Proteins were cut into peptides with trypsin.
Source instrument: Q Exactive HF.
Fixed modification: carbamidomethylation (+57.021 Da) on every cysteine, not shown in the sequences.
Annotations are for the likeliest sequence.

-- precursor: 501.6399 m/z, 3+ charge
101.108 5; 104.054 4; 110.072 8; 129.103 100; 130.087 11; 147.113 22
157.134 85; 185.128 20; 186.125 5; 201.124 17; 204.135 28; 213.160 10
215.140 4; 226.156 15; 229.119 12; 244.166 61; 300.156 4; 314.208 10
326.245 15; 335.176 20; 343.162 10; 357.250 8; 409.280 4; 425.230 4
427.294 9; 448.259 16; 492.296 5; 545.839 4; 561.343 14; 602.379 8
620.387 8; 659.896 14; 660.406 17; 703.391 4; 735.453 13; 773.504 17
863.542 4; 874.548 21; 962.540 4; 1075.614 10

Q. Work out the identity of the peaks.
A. 147.113: y1; 244.166: y2; 357.250: y3; 735.453: y6; 863.542: y7; 545.839: y9++; 602.379: y10++; 659.896: y11++; 185.128: b2; 300.156: b3; 129.103: y1-H2O; 130.087: y1-NH3; 226.156: y2-H2O; 157.134: a2; 201.124: internal LD-CO; 229.119: internal LD; 343.162: internal DLN; 492.296: internal HQIL; 101.108: immonium K; 110.072: immonium H

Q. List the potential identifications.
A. ALDLNLKHQILPK
Certainty: near certain, 99%